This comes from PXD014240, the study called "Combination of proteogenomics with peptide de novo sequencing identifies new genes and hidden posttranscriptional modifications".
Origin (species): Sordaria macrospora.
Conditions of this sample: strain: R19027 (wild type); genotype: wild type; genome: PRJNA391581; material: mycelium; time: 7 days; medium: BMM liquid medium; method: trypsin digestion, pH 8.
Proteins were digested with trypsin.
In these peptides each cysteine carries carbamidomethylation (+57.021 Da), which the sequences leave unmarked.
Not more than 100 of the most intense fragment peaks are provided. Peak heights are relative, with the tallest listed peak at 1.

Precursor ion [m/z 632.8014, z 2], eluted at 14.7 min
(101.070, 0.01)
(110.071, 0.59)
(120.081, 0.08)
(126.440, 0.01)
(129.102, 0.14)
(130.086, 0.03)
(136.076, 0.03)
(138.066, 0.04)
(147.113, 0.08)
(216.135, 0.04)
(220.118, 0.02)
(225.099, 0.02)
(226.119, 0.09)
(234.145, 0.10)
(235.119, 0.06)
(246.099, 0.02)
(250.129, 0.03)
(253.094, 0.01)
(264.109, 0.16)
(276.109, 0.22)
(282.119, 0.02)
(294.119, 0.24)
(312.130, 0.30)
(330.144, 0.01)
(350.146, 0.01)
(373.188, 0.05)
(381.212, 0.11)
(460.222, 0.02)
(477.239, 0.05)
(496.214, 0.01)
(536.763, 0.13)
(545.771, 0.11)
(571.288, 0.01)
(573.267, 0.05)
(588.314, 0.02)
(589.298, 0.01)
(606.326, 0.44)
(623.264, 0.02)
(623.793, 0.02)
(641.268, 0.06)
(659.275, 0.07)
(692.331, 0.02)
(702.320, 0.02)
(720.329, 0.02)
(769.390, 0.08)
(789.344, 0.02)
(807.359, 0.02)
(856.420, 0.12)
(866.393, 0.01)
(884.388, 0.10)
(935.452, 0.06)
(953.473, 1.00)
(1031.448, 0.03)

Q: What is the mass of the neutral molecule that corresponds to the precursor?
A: Applying (m/z − 1.00728) × 2 yields 1263.588 Da.

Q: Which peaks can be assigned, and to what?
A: y1 +K (147.113); y2 +S (234.145); y3 +F (381.212); y5 +PQ (606.326); y6 +Y (769.390); y7 +S (856.420); y8 +P (953.473); y8²⁺ (477.239); y9²⁺ +H (545.771); b3 +SSH (312.130); b5 +PS (496.214); b6 +Y (659.275); b6²⁺ (330.144); b8 +PQ (884.388); y1-H2O (129.102); y1-NH3 (130.086); y2-H2O (216.135); y5-H2O (588.314); y5-NH3 (589.298); y9-H2O²⁺ (536.763); b3-H2O (294.119); b6-H2O (641.268); precursor-H2O²⁺ (623.793); internal-SH (225.099); internal-PQ (226.119); internal-HP (235.119); internal-PQF (373.188); internal-PQFS (460.222); internal-PSYPQ (573.267); imm. Q (101.070); imm. H (110.071); imm. F (120.081); imm. Y (136.076)

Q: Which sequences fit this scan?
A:
1. SSHPSYPQFSK (99%)

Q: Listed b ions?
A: b3, b5, b6 and b8.

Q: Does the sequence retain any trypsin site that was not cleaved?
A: None.

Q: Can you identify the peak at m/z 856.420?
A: m/z 856.420 is due to y7, that is, the last 7 residues (SYPQFSK), charge 1+.